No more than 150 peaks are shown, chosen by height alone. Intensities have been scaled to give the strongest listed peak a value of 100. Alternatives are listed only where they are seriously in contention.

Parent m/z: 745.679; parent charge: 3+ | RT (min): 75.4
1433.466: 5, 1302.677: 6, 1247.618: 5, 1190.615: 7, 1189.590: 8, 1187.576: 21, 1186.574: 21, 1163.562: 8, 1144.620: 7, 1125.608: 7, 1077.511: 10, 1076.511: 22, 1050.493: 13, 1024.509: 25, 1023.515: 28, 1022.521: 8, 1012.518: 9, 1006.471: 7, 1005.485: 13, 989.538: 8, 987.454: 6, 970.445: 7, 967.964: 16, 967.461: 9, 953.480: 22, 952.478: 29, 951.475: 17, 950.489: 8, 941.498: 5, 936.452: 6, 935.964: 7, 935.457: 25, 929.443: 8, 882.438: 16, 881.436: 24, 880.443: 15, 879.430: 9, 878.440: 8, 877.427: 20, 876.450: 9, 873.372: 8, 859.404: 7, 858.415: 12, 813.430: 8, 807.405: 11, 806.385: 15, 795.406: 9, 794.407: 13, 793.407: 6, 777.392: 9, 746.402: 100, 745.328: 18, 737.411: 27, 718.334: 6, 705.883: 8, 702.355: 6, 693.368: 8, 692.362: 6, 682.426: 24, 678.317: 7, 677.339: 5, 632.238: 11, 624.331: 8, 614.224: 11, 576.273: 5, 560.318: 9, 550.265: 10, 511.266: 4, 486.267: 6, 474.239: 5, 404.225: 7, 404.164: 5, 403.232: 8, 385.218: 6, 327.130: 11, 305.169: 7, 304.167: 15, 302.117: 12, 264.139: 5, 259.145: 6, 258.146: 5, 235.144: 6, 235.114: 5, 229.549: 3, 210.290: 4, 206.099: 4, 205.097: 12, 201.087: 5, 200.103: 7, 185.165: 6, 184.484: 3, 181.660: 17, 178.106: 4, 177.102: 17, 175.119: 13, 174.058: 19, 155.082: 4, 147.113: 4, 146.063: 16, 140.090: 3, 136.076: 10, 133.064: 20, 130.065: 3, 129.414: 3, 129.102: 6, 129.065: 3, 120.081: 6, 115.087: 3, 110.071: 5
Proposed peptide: [Acetyl]-MQPGGDM[Oxidation]SALLAQAQQM[Oxidation]QQK
Estimated confidence: secure
Competing matches: n/a
Modifications: acetylation on the N-terminus, oxidation on M7 and oxidation on M17; Intensity explained: 22%; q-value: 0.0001; Organism: Mycobacterium tuberculosis; Precursor neutral mass: 2234.015 Da
Fragment ions:
  129.102 y1-18
  146.063 a1
  147.113 y1
  174.058 b1
  258.146 y2-17
  302.117 b2
  385.218 y3-18
  403.232 y3
  486.267 y4-64
  550.265 y4
  678.317 y5
  806.385 y6
  877.427 y7
  935.457 y18-64(2+)
  935.964 y18-64(2+) 13C
  967.461 y18(2+)
  967.964 y18(2+) 13C
  1005.485 y8
  1012.518 y9-64
  1076.511 y9
  1077.511 y9 13C
  1125.608 y10-64
  1189.590 y10
  1302.677 y11
Probably mixed in: GFVYAASTMGVTGAR/2 at m/z 744.37, with y1 175.119, b2 205.097, b3 304.167, y4 404.225, y6 560.318, y9 879.430

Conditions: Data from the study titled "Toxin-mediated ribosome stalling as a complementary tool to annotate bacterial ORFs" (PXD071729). The biological material was derived from Mycobacterium tuberculosis H37Rv. Protein digestion was performed with trypsin. Acquired on Orbitrap Eclipse.